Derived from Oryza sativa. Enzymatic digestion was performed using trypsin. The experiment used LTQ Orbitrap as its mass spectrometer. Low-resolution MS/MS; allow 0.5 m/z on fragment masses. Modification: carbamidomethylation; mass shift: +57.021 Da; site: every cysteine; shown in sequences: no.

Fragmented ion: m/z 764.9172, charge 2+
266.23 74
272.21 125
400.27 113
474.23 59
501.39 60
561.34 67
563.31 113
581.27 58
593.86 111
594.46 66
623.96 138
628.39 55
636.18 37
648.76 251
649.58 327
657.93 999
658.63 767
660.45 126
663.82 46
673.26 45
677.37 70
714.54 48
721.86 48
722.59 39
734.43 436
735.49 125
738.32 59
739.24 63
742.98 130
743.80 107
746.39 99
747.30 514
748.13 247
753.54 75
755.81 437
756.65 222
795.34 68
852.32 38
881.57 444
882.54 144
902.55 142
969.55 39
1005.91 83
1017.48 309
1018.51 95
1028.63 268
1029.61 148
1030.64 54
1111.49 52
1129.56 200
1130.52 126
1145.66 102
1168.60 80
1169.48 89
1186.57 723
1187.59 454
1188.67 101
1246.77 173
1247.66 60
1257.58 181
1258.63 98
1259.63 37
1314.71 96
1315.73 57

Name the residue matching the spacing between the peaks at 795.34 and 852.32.
For a gap of 56.98, the match is glycine (G), with residue mass 57.02.

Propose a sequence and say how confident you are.
TLKGTFFGNYKPR (confidence 0.99)

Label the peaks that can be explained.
{"272.21": "y2", "563.31": "y4", "677.37": "y5", "734.43": "y6", "881.57": "y7", "1028.63": "y8", "1186.57": "y10", "593.86": "y10++", "1314.71": "y11", "657.93": "y11++", "714.54": "y12++", "501.39": "b5", "795.34": "b7", "852.32": "b8", "1257.58": "b11", "660.45": "y5-NH3", "1168.60": "y10-H2O", "400.27": "y3 or b4", "1129.56": "y9 or b10", "755.81": "precursor-H2O++", "735.49": "y6 isotope", "882.54": "y7 isotope", "1029.61": "y8 isotope", "1187.59": "y10 isotope", "1258.63": "b11 isotope", "1315.73": "y11 isotope"}

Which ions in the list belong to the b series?
b5, b7, b8 and b11.

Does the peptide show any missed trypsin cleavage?
Yes, 1; the enzyme did not cut after K3.

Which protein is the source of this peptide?
Alcohol dehydrogenase 1 (ADH1, Q2R8Z5), residues 316 to 328; it is shared, with other genes numbering 4.